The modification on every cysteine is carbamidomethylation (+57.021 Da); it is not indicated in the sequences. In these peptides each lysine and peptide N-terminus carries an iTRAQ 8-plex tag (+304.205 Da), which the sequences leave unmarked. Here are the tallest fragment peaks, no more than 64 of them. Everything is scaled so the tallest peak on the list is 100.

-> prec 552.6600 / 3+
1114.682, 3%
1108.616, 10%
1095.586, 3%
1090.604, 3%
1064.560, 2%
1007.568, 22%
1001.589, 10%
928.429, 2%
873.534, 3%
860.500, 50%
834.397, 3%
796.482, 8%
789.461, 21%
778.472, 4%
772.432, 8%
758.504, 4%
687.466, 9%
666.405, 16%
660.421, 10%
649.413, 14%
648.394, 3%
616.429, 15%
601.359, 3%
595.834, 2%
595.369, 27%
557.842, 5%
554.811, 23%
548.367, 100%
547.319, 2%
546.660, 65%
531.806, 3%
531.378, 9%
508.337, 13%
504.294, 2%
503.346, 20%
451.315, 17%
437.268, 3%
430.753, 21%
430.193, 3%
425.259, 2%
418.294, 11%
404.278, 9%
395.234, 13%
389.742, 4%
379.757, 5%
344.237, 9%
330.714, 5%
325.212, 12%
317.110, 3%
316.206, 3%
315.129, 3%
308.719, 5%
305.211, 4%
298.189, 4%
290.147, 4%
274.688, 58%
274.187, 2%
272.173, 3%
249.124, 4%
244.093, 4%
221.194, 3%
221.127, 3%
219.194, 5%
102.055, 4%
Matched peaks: 451.32: y1 +K, 548.37: y2 +P, 274.69: y2²⁺, 649.41: y3 +T, 325.21: y3²⁺, 796.48: y4 +F, 418.29: b1 +I, 531.38: b2 +L, 660.42: b3 +E, 789.46: b4 +E, 860.50: b5 +A, 1007.57: b6 +F, 1108.62: b7 +T, 316.21: y3-H2O²⁺, 778.47: y4-H2O, 389.74: y4-H2O²⁺, 425.26: y5-H2O²⁺, 1090.60: b7-H2O, 546.66: parent-H2O³⁺, 221.13: int. FT-CO, 249.12: int. FT, 102.06: imm(E), 305.21: cleaved tag
Putative IDs:
  ILEEAFTPK, high, 90%
Modifications: only the fixed ones | Elemental formula: C63[13C]14H126N16[15N]2O21 | Calculated mass: 1654.9755 Da | Explained intensity: 60% | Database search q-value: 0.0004 | Protein match: Uncharacterized protein (PHATRDRAFT_47215, B7G2V7) | Residues: 380-388 | Species: Phaeodactylum tricornutum | Precursor neutral mass: 1654.958 Da | Order not shown by the fragments: none

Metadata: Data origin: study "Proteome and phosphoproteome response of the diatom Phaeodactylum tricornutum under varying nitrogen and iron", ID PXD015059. Source organism: Phaeodactylum tricornutum. Experimental condition: material: cells. The digestion used trypsin. What were the spectra measured on? LTQ Orbitrap Velos.